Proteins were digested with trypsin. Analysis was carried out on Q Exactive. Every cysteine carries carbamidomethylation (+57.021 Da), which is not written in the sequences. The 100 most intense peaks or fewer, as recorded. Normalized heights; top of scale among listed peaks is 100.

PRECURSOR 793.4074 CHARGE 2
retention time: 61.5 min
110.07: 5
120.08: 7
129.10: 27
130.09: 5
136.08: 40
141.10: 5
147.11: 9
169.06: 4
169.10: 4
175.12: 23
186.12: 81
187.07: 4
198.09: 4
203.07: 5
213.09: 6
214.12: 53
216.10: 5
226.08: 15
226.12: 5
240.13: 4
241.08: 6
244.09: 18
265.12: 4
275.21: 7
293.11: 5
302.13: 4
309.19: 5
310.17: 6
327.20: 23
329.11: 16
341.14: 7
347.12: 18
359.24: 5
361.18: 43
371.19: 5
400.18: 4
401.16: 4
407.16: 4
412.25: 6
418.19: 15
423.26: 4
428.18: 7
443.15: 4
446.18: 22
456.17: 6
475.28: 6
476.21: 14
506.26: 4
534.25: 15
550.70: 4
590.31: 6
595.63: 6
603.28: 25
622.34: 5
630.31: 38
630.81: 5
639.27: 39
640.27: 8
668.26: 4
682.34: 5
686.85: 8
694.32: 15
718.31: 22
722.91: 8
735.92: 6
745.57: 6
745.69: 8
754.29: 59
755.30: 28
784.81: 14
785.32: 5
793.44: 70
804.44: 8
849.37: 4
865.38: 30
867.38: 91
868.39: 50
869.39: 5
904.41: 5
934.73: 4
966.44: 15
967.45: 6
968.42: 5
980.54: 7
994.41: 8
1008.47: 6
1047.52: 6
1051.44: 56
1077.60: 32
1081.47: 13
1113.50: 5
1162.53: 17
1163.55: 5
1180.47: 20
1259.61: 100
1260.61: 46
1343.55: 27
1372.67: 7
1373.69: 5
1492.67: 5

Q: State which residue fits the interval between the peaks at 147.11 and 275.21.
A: Gap 128.10: lysine (K), residue mass 128.09.

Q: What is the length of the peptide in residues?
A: Peptide length = 14 residues.

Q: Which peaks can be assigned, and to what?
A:
y1+ +K 147.11
y2+ +K 275.21
y4+ +AE 475.28
y5+ +D 590.31
y7+ +TL 804.44
y9+ +QD 1047.52
y10+ +D 1162.53
y11+ +P 1259.61
y11++ 630.31
y12+ +L 1372.67
y12++ 686.85
b2+ +NV 214.12
b3+ +L 327.20
y1-H2O+ 129.10
y1-NH3+ 130.09
b3-H2O+ 309.19
b3-NH3+ 310.17
a2+ 186.12
int. PDQ 341.14
int. PDQD 456.17
y11++ isotope 630.81
y11+ isotope 1260.61

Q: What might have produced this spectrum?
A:
1. NVLPDQDTLDAEKK, probability 0.99
Another precursor seems to contribute: QDYEGEFDNQGER, charge 2, m/z 793.82; its peaks: y1+ 175.12, b2+ 244.09, y3+ 361.18, y5+ 603.28, y6+ 718.31, y8+ 994.41, y9+ 1051.44, y10+ 1180.47, y11+ 1343.55